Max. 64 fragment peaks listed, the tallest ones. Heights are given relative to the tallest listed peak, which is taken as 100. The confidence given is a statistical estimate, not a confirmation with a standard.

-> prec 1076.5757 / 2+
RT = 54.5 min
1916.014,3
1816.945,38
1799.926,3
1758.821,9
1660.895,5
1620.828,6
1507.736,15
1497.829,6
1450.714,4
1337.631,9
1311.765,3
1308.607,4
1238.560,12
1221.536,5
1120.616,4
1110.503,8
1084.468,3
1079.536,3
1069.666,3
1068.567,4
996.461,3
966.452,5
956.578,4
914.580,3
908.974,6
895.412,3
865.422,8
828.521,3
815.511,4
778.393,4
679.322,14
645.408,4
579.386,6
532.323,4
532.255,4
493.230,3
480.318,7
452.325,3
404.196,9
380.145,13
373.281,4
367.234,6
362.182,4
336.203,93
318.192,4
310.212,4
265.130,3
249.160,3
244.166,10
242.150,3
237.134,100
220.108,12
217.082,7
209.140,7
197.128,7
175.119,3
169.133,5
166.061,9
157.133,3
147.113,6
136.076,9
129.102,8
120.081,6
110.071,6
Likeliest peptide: VHVPVLGLVQNMSVFQC(+57.02)PK - 99%
Modified residues: carbamidomethylation on C17 | Formula: C97H158N26O25S2 | Bond coverage: 16 of 18 | Protein's organism: Homo sapiens | Residues whose order the peaks leave open: V1-H2, P4-V5
Fragment annotation:
H immonium	110.071
F immonium	120.081
y1-H2O	129.102
y1	147.113
int VP-CO	169.133
int VP	197.128
a2	209.140
b2	237.134
y2	244.166
int PVL	310.212
b3-H2O	318.192
b3	336.203
int PVLG	367.234
y3	404.196
int PVLGL	480.318
y4	532.255
b5	532.323
int PVLGLV	579.386
b6	645.408
y5	679.322
y6	778.393
b8	815.511
y7	865.422
y16²⁺	908.974
b9	914.580
y8	996.461
y9	1110.503
y10-NH3	1221.536
y10	1238.560
y11	1337.631
y12	1450.714
y13	1507.736
y14	1620.828
y16-NH3	1799.926
y16	1816.945
y17	1916.014

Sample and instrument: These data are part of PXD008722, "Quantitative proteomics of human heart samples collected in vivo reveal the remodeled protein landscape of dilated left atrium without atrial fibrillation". The sample is from Homo sapiens. Sample conditions: material: right atrium biopsy; clinical group: mitral valve regurgitation; fraction: 7. For digestion, trypsin was used. Mass spectrometer Q Exactive, fragmentation HCD.